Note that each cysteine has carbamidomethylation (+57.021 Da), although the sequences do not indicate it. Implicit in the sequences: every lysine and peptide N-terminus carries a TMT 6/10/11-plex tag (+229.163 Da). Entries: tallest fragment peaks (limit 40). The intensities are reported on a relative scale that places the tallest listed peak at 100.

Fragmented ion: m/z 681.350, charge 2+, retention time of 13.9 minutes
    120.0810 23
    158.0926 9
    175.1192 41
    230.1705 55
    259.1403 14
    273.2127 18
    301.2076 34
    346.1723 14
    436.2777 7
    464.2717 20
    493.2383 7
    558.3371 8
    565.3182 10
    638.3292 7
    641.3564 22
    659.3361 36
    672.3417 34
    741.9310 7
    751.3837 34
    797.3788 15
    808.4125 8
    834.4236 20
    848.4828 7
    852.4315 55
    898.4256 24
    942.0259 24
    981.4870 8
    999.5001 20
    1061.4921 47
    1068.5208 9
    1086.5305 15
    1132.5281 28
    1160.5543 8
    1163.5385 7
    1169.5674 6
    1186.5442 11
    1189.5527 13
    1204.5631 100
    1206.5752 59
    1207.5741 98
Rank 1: AYTDATFSTR
Confidence: confident
Not ruled out: none
Chemical formula: C57[13C]4H93N14[15N]O20
Calculated monoisotopic mass: 1360.6826 Da
Intensity explained: 55%
Bonds covered: 8 of 9
From protein: Ferroxidase-like protein (FOX1, Q8LL91)
Observed mass: 1360.685 Da
Order taken from the database: D4-A5
What each peak is: {"y1": 175.1192, "y7": 797.3788, "y8": 898.4256, "y9": 1061.4921, "b1": 301.2076, "b2": 464.2717, "b3": 565.3182, "b5": 751.3837, "b6": 852.4315, "b7": 999.5001, "b8": 1086.5305, "y1-NH3": 158.0926, "y2-NH3": 259.1403, "y3-NH3": 346.1723, "y4-NH3": 493.2383, "b6-H2O": 834.4236, "b7-H2O": 981.4870, "b8-H2O": 1068.5208, "b9-H2O": 1169.5674, "a1": 273.2127, "a2": 436.2777, "prec-H2O++": 672.3417, "F immonium": 120.0810, "tag ion": 230.1705}

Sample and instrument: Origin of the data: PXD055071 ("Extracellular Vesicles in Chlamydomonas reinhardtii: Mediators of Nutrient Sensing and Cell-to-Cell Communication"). The sample was obtained from Chlamydomonas reinhardtii. The sample: material: extracellular vesicles from culture medium. Protease used: trypsin. Setup: Orbitrap Fusion, HCD.